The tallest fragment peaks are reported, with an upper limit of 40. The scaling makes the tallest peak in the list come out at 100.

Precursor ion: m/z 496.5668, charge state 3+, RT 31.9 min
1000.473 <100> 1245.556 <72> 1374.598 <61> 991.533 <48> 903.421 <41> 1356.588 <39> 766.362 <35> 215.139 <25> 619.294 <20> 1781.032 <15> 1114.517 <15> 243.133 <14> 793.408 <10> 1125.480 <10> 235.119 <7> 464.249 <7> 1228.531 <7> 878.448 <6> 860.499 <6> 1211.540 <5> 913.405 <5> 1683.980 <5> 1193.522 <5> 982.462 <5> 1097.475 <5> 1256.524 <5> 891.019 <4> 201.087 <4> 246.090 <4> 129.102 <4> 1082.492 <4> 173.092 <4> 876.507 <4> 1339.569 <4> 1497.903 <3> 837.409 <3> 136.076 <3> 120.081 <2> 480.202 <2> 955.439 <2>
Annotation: 619.294 y5, 766.362 y6 +F, 903.421 y7 +H, 1000.473 y8 +P, 1114.517 y9 +N, 1245.556 y10 +M, 1374.598 y11 +E, 243.133 b2 +LE, 982.462 y8-H2O, 1228.531 y10-NH3, 1356.588 y11-H2O, 215.139 a2, 235.119 PH internal, 246.090 MN internal, 480.202 MNPH internal, 120.081 immonium F, 136.076 immonium Y
ID: LEMNPHFGSHRY - confident
Calculated mass: 1486.6776 Da; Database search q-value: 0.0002; Species: Homo sapiens; Measured neutral mass: 1486.679 Da; Residues whose order the peaks leave open: G8-Y12

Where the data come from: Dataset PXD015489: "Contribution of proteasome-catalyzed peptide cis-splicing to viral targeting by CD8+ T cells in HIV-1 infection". Sample from Homo sapiens. Cells lysed, HLA-I complexes immunoprecipitated with W6/32, peptides acid-eluted, RP-HPLC fractionated (odd/even pools without beta2-microglobulin), label-free LC-MS/MS on Orbitrap Fusion Lumos with de novo sequencing. No protease was used to prepare these peptides. MS used: Orbitrap Fusion Lumos.